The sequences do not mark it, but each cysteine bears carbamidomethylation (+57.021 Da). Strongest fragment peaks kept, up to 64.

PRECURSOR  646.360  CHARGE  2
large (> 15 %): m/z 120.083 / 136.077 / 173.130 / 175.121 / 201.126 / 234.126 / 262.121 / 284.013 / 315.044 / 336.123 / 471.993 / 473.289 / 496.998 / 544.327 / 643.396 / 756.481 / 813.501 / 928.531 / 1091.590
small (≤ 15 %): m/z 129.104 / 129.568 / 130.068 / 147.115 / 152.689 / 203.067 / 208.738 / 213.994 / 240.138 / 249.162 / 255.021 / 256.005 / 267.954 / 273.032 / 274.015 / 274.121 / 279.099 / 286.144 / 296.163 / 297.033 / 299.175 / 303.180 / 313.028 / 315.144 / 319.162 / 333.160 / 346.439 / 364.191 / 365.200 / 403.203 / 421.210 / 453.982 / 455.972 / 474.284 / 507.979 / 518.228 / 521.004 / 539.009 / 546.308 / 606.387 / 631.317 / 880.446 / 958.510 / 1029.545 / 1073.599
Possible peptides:
#1 SLYN(deam)GLVAGLQR - secure, 99%
Modifications: deamidation on N4; Monoisotopic mass: 1290.6932 Da; Explained intensity: 66%; Protein: Dicarboxylate carrier SLC25A8 (UCP2, P55851); Location: 77-88; Neutral mass: 1290.705 Da; Residues whose order the peaks leave open: S1-L2, G9-L10
Assignments: 136.077 = immonium Y; 173.130 = a2; 175.121 = y1; 201.126 = b2; 279.099 = int. YN(deam); 286.144 = int. N(deam)GL; 299.175 = int. GLQ; 303.180 = y2; 336.123 = int. YN(deam)G; 364.191 = b3; 473.289 = y4; 518.228 = b5-H2O; 544.327 = y5; 546.308 = y10++; 631.317 = b6-H2O; 643.396 = y6; 756.481 = y7; 813.501 = y8; 928.531 = y9; 1091.590 = y10

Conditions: The analysed material came from Homo sapiens. Digestion protease: trypsin. Fragment ions were generated by HCD.